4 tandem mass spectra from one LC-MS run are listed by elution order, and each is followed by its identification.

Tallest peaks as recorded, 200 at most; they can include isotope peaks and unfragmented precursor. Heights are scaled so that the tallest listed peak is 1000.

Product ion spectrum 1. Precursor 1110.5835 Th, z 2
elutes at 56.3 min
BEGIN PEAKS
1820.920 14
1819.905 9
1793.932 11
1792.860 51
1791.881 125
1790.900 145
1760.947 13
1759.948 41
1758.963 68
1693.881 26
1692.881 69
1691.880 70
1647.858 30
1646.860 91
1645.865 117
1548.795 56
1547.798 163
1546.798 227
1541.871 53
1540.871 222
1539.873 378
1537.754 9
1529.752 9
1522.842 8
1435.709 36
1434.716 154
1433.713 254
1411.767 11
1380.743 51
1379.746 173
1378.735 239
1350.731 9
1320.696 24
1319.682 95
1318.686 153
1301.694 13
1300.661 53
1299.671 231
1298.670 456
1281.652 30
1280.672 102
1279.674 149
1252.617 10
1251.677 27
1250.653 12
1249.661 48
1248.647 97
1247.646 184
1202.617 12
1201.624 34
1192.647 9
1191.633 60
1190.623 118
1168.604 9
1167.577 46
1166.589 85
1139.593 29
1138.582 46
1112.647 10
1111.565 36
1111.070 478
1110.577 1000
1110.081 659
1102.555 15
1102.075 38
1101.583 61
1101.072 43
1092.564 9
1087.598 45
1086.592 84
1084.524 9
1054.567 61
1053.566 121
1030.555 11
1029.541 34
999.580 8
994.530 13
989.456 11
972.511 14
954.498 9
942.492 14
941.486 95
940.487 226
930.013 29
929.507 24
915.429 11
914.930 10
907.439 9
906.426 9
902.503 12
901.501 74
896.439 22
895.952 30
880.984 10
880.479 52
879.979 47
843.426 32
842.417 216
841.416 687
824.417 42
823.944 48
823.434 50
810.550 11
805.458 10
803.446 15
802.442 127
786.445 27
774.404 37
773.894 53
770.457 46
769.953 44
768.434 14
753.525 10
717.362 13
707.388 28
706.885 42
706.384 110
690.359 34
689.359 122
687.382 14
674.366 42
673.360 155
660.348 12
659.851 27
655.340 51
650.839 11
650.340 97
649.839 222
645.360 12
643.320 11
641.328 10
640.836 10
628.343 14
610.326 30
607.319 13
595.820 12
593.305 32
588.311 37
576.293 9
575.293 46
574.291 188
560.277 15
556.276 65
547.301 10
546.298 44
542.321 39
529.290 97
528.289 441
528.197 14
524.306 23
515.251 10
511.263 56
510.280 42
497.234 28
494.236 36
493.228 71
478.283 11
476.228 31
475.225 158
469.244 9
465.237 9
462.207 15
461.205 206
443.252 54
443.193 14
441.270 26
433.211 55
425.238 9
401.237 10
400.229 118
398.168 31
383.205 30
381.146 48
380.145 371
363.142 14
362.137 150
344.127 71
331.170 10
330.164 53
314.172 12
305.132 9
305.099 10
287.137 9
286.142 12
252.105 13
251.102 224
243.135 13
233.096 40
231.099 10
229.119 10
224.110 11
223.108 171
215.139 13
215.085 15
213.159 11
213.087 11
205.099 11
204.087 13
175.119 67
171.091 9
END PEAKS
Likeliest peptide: MTEVLVIDAGHLVPTDQPQR as its M+1 isotope - firm
Chemical formula: C96H159N27O31S | Calculated mass: 2218.1416 Da | Bonds covered: 16 of 19
Fragment ions: y1 +R at 175.119; y3 +PQ at 400.229; y4 +Q at 528.289; y5 +D at 643.320; y7 +PT at 841.416; y8 +V at 940.487; y9 +L at 1053.566; y10 +H at 1190.623; y10++ at 595.820; y11 +G at 1247.646; y12 +A at 1318.686; y12++ at 659.851; y13 +D at 1433.713; y13++ at 717.362; y14 +I at 1546.798; y14++ at 773.894; y15 +V at 1645.865; y15++ at 823.434; y16 +L at 1758.963; y16++ at 879.979; y17++ +V at 929.507; b2 +MT at 233.096; b3 +E at 362.137; b4 +V at 461.205; b5 +L at 574.291; b6 +V at 673.360; b7 +I at 786.445; b9 +DA at 972.511; b10 +G at 1029.541; b11 +H at 1166.589; b12 +L at 1279.674; b13 +V at 1378.735; b16 +PTD at 1691.880; b17 +Q at 1819.905; y3-NH3 at 383.205; y4-H2O at 510.280; y4-NH3 at 511.263; y14-NH3 at 1529.752; b2-H2O at 215.085; b3-H2O at 344.127; b4-H2O at 443.193; b5-H2O at 556.276; b6-H2O at 655.340; b7-H2O at 768.434; b9-H2O at 954.498; a2 at 205.099; a4 at 433.211; a5 at 546.298; a6 at 645.360; a12 at 1251.677; precursor-H2O++ at 1101.072; precursor++ at 1110.081; TE-H2O internal at 213.087; VL internal at 213.159; EV internal at 229.119; TE internal at 231.099; TEV internal at 330.164; EVLV internal at 441.270; TEVL internal at 443.252; TEV internal isotope at 331.170; b3 isotope at 363.142; b4 isotope at 462.207; y4 isotope at 529.290; a5 isotope at 547.301; b5 isotope at 575.293; b5 2nd isotope at 576.293; y12++ isotope at 660.348; b6 isotope at 674.366; y7 isotope at 842.417; y7 2nd isotope at 843.426; y16++ isotope at 880.479; y16++ 2nd isotope at 880.984; y17++ isotope at 930.013; y8 isotope at 941.486; y8 2nd isotope at 942.492; y9 isotope at 1054.567; precursor-H2O++ isotope at 1101.583; precursor++ isotope at 1110.577; precursor++ 2nd isotope at 1111.070; precursor++ 3rd isotope at 1111.565; y10 isotope at 1191.633; y11 isotope at 1248.647; y11 2nd isotope at 1249.661; b12 isotope at 1280.672; y12 isotope at 1319.682; y12 2nd isotope at 1320.696; b13 isotope at 1379.746; b13 2nd isotope at 1380.743; y13 isotope at 1434.716; y13 2nd isotope at 1435.709; y14 isotope at 1547.798; y14 2nd isotope at 1548.795; y15 isotope at 1646.860; y15 2nd isotope at 1647.858; b16 isotope at 1692.881; b16 2nd isotope at 1693.881; b17 isotope at 1820.920

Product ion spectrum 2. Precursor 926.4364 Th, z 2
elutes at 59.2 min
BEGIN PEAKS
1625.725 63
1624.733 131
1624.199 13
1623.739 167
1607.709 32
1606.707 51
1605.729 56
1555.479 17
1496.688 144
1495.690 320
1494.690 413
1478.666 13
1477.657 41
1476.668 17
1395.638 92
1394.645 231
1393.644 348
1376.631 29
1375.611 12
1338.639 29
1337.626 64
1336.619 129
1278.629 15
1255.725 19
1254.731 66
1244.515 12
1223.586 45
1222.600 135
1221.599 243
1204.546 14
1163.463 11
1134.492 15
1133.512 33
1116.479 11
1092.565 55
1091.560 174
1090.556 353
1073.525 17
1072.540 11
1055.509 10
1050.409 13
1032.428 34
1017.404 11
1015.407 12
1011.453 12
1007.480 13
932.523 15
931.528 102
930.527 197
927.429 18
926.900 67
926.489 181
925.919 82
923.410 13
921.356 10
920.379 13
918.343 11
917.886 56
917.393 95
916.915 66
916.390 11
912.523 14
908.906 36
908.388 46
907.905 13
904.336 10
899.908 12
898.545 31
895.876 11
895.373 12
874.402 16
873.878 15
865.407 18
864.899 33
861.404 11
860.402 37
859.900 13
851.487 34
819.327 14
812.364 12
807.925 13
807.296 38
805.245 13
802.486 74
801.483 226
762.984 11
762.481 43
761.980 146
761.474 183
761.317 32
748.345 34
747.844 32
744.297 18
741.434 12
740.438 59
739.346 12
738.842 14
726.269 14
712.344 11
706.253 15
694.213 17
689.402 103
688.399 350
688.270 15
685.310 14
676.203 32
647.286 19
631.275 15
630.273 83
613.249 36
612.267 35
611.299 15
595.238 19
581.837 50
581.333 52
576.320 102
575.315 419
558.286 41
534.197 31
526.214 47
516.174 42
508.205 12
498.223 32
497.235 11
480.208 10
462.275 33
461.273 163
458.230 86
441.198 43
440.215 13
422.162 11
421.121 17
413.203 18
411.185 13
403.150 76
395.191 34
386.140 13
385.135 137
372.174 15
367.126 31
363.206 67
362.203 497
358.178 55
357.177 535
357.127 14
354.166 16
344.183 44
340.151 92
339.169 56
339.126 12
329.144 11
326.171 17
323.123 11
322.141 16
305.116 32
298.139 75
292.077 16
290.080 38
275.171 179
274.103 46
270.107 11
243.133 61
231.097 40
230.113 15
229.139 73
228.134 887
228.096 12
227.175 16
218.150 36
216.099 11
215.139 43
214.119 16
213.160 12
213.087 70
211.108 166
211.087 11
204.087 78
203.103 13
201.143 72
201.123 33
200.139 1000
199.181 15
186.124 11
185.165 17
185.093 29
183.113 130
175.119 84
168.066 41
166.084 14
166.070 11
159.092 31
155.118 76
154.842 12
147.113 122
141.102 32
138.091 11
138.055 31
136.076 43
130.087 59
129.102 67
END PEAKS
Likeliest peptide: NLETGDMC(cam)ELLNVSGAK as its M+1 isotope - firm
Chemical formula: C75H127N21O29S2 | Calculated mass: 1849.8550 Da | Bonds covered: 15 of 16
Fragment ions: y1 +K at 147.113; y2 +A at 218.150; y3 +G at 275.171; y4 +S at 362.203; y5 +V at 461.273; y6 +N at 575.315; y7 +L at 688.399; y8 +L at 801.483; y9 +E at 930.527; y10 +C(cam) at 1090.556; y11 +M at 1221.599; y11++ at 611.299; y12 +D at 1336.619; y13 +G at 1393.644; y14 +T at 1494.690; y14++ at 747.844; y15 +E at 1623.739; y15++ at 812.364; b2 +NL at 228.134; b3 +E at 357.177; b4 +T at 458.230; b6 +GD at 630.273; b7 +M at 761.317; b10 +C(cam)EL at 1163.463; y1-H2O at 129.102; y1-NH3 at 130.087; y2-NH3 at 201.123; y6-NH3 at 558.286; y9-H2O at 912.523; y10-H2O at 1072.540; y10-NH3 at 1073.525; y14-NH3 at 1477.657; y14-H2O++ at 738.842; y15-H2O at 1605.729; y15-NH3 at 1606.707; y16-H2O++ at 859.900; y16-NH3++ at 860.402; b2-NH3 at 211.108; b3-H2O at 339.169; b3-NH3 at 340.151; b4-H2O at 440.215; b4-NH3 at 441.198; b5-H2O at 497.235; b5-NH3 at 498.223; b6-H2O at 612.267; b6-NH3 at 613.249; a2 at 200.139; NV-CO internal at 186.124; LL-CO internal at 199.181; ET-CO internal at 203.103; ET-H2O internal at 213.087; NV internal at 214.119; LE-CO internal at 215.139; SGA internal at 216.099; LL internal at 227.175; ET internal at 231.097; LE internal at 243.133; TGD internal at 274.103; C(cam)E internal at 290.080; MC(cam) internal at 292.077; LET-H2O internal at 326.171; LET internal at 344.183; MC(cam)E internal at 421.121; a2 isotope at 201.143; b2 isotope at 229.139; b3 isotope at 358.178; y4 isotope at 363.206; y5 isotope at 462.275; y6 isotope at 576.320; b6 isotope at 631.275; y7 isotope at 689.402; y14-H2O++ isotope at 739.346; y14++ isotope at 748.345; y8 isotope at 802.486; y9 isotope at 931.528; y9 2nd isotope at 932.523; y10 isotope at 1091.560; y10 2nd isotope at 1092.565; y11 isotope at 1222.600; y12 isotope at 1337.626; y12 2nd isotope at 1338.639; y13 isotope at 1394.645; y13 2nd isotope at 1395.638; y14-NH3 isotope at 1478.666; y14 isotope at 1495.690; y14 2nd isotope at 1496.688; y15-NH3 isotope at 1607.709; y15 isotope at 1624.733; y15 2nd isotope at 1625.725

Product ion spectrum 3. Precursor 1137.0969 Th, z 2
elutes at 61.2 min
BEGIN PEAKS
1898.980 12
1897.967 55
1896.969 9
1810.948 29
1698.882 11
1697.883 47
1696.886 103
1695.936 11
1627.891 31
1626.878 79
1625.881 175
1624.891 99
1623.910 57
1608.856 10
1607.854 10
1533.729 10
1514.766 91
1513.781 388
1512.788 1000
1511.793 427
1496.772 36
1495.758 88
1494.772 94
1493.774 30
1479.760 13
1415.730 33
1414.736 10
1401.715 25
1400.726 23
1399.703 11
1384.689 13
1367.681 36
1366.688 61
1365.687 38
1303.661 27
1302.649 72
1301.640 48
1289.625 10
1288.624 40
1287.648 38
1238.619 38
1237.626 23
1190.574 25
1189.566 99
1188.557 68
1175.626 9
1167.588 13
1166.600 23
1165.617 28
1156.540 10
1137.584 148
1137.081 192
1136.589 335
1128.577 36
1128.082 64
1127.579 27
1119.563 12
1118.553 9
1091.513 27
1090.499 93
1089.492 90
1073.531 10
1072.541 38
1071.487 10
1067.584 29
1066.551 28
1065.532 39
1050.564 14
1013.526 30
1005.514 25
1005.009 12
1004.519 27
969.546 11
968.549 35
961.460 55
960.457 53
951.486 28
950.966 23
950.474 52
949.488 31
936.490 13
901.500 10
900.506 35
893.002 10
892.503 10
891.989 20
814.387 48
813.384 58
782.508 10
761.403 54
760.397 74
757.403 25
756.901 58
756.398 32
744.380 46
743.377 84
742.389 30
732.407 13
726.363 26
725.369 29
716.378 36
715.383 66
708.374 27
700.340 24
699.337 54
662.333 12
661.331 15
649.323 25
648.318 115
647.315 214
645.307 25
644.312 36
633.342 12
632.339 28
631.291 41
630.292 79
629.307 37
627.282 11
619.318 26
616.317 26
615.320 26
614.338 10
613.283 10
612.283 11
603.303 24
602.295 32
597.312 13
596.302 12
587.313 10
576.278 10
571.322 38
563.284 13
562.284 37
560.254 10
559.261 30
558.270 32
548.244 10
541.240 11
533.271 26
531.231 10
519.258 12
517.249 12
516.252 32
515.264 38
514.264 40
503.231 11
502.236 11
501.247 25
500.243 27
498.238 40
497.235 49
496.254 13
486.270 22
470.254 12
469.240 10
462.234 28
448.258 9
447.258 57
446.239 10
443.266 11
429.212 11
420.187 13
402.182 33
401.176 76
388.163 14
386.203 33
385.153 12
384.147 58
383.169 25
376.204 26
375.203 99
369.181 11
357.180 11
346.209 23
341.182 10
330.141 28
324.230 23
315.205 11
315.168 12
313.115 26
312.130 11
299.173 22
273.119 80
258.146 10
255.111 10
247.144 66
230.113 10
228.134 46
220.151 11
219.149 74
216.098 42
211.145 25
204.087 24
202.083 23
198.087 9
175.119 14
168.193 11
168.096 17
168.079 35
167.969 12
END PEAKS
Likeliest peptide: FVQSNALPLLVEFNHDTAQK as its M+2 isotope - good
Chemical formula: C103H159N27O31 | Calculated mass: 2270.1695 Da | Bonds covered: 16 of 19
Fragment ions: y3 +AQK at 346.209; y4 +T at 447.258; y5 +D at 562.284; y6 +H at 699.337; y7 +N at 813.384; y8 +F at 960.457; y9 +E at 1089.492; y10 +V at 1188.557; y11 +L at 1301.640; y12 +L at 1414.736; y13 +P at 1511.793; y13++ at 756.398; y14 +L at 1624.891; y17 +SNA at 1896.969; b2 +FV at 247.144; b3 +Q at 375.203; b4 +S at 462.234; b5 +N at 576.278; b6 +A at 647.315; b7 +L at 760.397; y2-NH3 at 258.146; y9-H2O at 1071.487; y13-H2O at 1493.774; y13-NH3 at 1494.772; y14-NH3 at 1607.854; y18-NH3++ at 1004.519; b5-H2O at 558.270; b5-NH3 at 559.261; b6-H2O at 629.307; b6-NH3 at 630.292; b7-H2O at 742.389; b7-NH3 at 743.377; a2 at 219.149; a6 at 619.318; a7 at 732.407; precursor-NH3++ at 1127.579; SNA-H2O internal at 255.111; SNA internal at 273.119; NAL internal at 299.173; QSN-H2O internal at 312.130; VQS internal at 315.168; LPL internal at 324.230; QSN internal at 330.141; SNAL internal at 386.203; QSNA internal at 401.176; VQSN internal at 429.212; a2 isotope at 220.151; b3 isotope at 376.204; QSNA internal isotope at 402.182; y4 isotope at 448.258; y5 isotope at 563.284; b6-NH3 isotope at 631.291; b6 isotope at 648.318; b6 2nd isotope at 649.323; y6 isotope at 700.340; b7-NH3 isotope at 744.380; y13++ isotope at 756.901; y13++ 2nd isotope at 757.403; b7 isotope at 761.403; y7 isotope at 814.387; y8 isotope at 961.460; y9 isotope at 1090.499; precursor-NH3++ isotope at 1128.082; precursor-NH3++ 2nd isotope at 1128.577; y10 isotope at 1189.566; y10 2nd isotope at 1190.574; y11 isotope at 1302.649; y11 2nd isotope at 1303.661; y12 isotope at 1415.730; y13 isotope at 1512.788; y13 2nd isotope at 1513.781; y14-NH3 isotope at 1608.856; y14 isotope at 1625.881; y14 2nd isotope at 1626.878; y14 3rd isotope at 1627.891; y17 isotope at 1897.967; y17 2nd isotope at 1898.980

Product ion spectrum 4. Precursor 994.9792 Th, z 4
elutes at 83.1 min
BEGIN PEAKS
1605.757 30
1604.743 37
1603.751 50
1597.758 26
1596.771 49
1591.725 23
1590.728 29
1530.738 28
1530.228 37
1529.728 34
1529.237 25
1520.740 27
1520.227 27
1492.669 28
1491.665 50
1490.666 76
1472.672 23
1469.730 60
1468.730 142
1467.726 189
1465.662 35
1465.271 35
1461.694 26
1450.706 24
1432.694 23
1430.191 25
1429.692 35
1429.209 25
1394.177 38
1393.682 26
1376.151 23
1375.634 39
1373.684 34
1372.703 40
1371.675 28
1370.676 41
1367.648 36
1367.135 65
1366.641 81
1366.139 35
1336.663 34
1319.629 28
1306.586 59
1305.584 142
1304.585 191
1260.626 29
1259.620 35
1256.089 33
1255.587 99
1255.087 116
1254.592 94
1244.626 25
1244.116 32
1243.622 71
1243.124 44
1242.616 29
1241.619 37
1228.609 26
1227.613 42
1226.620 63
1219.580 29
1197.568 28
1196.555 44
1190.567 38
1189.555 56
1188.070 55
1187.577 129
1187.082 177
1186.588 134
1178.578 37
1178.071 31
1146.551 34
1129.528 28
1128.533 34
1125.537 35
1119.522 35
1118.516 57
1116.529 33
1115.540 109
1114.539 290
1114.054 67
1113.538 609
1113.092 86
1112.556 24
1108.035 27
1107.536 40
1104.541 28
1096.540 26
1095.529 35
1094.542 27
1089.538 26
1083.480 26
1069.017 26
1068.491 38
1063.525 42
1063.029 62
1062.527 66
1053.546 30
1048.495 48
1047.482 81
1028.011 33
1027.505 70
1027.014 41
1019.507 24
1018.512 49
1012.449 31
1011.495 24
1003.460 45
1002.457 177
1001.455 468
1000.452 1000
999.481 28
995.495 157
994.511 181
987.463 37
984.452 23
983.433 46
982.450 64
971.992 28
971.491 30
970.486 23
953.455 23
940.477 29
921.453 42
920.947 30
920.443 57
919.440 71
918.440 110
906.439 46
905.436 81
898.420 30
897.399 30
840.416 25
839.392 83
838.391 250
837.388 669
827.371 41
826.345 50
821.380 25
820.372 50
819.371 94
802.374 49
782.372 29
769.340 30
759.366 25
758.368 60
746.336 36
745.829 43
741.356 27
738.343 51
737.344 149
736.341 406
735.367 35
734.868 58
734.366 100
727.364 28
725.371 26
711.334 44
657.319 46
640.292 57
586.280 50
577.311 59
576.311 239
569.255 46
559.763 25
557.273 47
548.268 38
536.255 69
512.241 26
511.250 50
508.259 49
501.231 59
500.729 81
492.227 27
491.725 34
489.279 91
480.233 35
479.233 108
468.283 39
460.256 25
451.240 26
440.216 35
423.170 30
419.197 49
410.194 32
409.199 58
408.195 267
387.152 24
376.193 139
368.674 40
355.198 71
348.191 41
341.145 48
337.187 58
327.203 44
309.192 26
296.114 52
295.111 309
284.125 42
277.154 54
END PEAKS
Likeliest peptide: MYLAGPDAVEAADWLFTANVDKEPGSIIYTC(cam)SLNSR as its M+2 isotope - firm
Chemical formula: C176H268N44O57S2 | Calculated mass: 3973.8866 Da | Bonds covered: 25 of 35
Fragment ions: y3 +NSR at 376.193; y4 +L at 489.279; y5 +S at 576.311; y6 +C(cam) at 736.341; y6++ at 368.674; y7 +T at 837.388; y7++ at 419.197; y8 +Y at 1000.452; y8++ at 500.729; y9 +I at 1113.538; y9++ at 557.273; y10 +I at 1226.620; y12 +GS at 1370.676; y13 +P at 1467.726; y13++ at 734.366; y14 +E at 1596.771; y18++ at 1027.014; y19++ +A at 1062.527; y21++ +FT at 1186.588; y24++ +DWL at 1393.682; y27++ +EAA at 1529.237; y34++++ at 920.947; b2 +MY at 295.111; b3 +L at 408.195; b4 +A at 479.233; b5 +G at 536.255; b8 +PDA at 819.371; b9 +V at 918.440; b10 +E at 1047.482; b11 +A at 1118.516; b12 +A at 1189.555; b13 +D at 1304.585; b14 +W at 1490.666; b15 +L at 1603.751; b23++ at 1254.592; y7-H2O++ at 410.194; y8-H2O at 982.450; y8-NH3 at 983.433; y8-H2O++ at 491.725; y9-H2O at 1095.529; y9-H2O++ at 548.268; y13-NH3 at 1450.706; y20-NH3++ at 1104.541; y21-NH3++ at 1178.071; y27-H2O++ at 1520.227; b26-H2O++ at 1366.139; b26-NH3++ at 1366.641; a4 at 451.240; a5 at 508.259; YL internal at 277.154; PDA internal at 284.125; KEP-H2O internal at 337.187; AGPD internal at 341.145; YLA internal at 348.191; KEP internal at 355.198; EAAD internal at 387.152; PGSII internal at 468.283; b2 isotope at 296.114; b3 isotope at 409.199; b4 isotope at 480.233; y8-H2O++ isotope at 492.227; y8++ isotope at 501.231; y5 isotope at 577.311; y13++ isotope at 734.868; y13++ 2nd isotope at 735.367; y6 isotope at 737.344; y6 2nd isotope at 738.343; b8 isotope at 820.372; b8 2nd isotope at 821.380; y7 isotope at 838.391; y7 2nd isotope at 839.392; b9 isotope at 919.440; b9 2nd isotope at 920.443; b9 3rd isotope at 921.453; y8 isotope at 1001.455; y8 2nd isotope at 1002.457; y8 3rd isotope at 1003.460; b10 isotope at 1048.495; y19++ isotope at 1063.029; y19++ 2nd isotope at 1063.525; y9-H2O isotope at 1096.540; y9 isotope at 1114.539; y9 2nd isotope at 1115.540; b11 isotope at 1119.522; y21-NH3++ isotope at 1178.578; y21++ isotope at 1187.082; y21++ 2nd isotope at 1187.577; y21++ 3rd isotope at 1188.070; b12 isotope at 1190.567; y10 isotope at 1227.613; y10 2nd isotope at 1228.609; b23++ isotope at 1255.087; b23++ 2nd isotope at 1255.587; b23++ 3rd isotope at 1256.089; b13 isotope at 1305.584; b13 2nd isotope at 1306.586; b26-NH3++ isotope at 1367.135; b26-NH3++ 2nd isotope at 1367.648; y12 isotope at 1371.675; y24++ isotope at 1394.177; y13 isotope at 1468.730; y13 2nd isotope at 1469.730; b14 isotope at 1491.665; b14 2nd isotope at 1492.669; y27-H2O++ isotope at 1520.740; y27++ isotope at 1529.728; y27++ 2nd isotope at 1530.228; y27++ 3rd isotope at 1530.738; b15 isotope at 1604.743; b15 2nd isotope at 1605.757

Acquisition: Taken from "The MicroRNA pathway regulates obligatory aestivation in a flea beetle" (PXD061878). Material from Psylliodes chrysocephalus was analysed. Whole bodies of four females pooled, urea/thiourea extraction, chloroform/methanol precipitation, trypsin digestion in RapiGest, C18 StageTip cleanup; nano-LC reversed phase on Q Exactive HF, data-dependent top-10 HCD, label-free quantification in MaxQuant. Sample details: material: whole body, adult females (pool of 4). Cleaved with trypsin. The fragmentation method was HCD.